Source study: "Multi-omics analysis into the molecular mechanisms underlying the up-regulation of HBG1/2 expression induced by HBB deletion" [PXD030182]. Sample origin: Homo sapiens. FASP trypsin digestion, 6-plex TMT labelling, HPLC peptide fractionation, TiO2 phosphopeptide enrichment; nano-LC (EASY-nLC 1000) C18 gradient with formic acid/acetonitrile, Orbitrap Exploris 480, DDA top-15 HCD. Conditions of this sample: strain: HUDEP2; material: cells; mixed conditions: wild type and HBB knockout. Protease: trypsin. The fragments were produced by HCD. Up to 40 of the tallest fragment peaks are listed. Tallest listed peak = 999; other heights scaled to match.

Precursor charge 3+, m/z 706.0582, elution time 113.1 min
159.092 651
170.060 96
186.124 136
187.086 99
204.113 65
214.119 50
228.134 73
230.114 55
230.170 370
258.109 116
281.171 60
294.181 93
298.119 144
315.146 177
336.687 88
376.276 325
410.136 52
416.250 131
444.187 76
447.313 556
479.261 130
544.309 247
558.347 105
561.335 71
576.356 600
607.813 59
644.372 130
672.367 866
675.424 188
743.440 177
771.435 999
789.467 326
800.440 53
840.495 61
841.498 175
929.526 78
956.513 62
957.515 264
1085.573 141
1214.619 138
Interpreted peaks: {"376.276": "y1", "447.313": "y2", "576.356": "y3", "675.424": "y4", "789.467": "y5", "416.250": "b1", "544.309": "b2", "672.367": "b3", "771.435": "b4", "957.515": "b5", "1085.573": "b6", "1214.619": "b7", "558.347": "y3-H2O", "644.372": "a3", "743.440": "a4", "929.526": "a5", "186.124": "int NV-CO", "214.119": "int NV", "228.134": "int QV", "230.114": "int QE-CO", "258.109": "int QE", "315.146": "int WQ", "444.187": "int WQE", "159.092": "immonium W", "230.170": "cleaved tag"}
Match: [+229.1629]-WQQVWQEINVEAK[+229.1629]
Estimated confidence: 99%
Formula: C92[13C]8H152N22[15N]2O26; Precursor error: +0.4 ppm; Explained intensity: 84%; Protein match: Katanin p60 ATPase-containing subunit A1 (KATNA1, O75449); Measured neutral mass: 2115.153 Da; Residues whose order the peaks leave open: none